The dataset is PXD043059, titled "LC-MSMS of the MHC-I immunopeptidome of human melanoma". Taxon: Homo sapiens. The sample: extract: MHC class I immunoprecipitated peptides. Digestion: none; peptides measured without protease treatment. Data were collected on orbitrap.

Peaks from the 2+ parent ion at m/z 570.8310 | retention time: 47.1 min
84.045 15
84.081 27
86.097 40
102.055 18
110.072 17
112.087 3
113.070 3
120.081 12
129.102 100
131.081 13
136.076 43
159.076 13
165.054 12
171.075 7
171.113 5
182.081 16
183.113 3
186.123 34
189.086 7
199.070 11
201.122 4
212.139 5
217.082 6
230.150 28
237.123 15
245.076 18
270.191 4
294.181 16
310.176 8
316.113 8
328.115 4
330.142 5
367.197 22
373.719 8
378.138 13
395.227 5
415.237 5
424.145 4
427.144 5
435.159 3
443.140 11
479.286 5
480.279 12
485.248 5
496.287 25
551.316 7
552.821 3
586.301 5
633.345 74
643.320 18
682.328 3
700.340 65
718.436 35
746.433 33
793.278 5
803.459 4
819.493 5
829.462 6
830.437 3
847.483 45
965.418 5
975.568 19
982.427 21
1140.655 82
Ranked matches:
  RLPEHITKF 0.99
PTMs: none | Molecular formula: C53H85N15O13 | Mass error: +2.0 ppm | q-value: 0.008 | Taxon: Homo sapiens
What each peak is: {"294.18": "y2", "395.23": "y3", "270.19": "b2", "496.29": "b4", "633.35": "b5", "746.43": "b6", "373.72": "b6²⁺", "847.48": "b7", "975.57": "b8", "829.46": "b7-H2O", "830.44": "b7-NH3", "415.24": "b7-H2O²⁺", "479.29": "b8-H2O²⁺", "718.44": "a6", "1140.66": "precursor", "84.05": "E-H2O immonium", "84.08": "K-NH3 immonium", "86.10": "L/I immonium", "102.06": "E immonium", "110.07": "H immonium", "112.09": "R-NH3 immonium", "120.08": "F immonium"}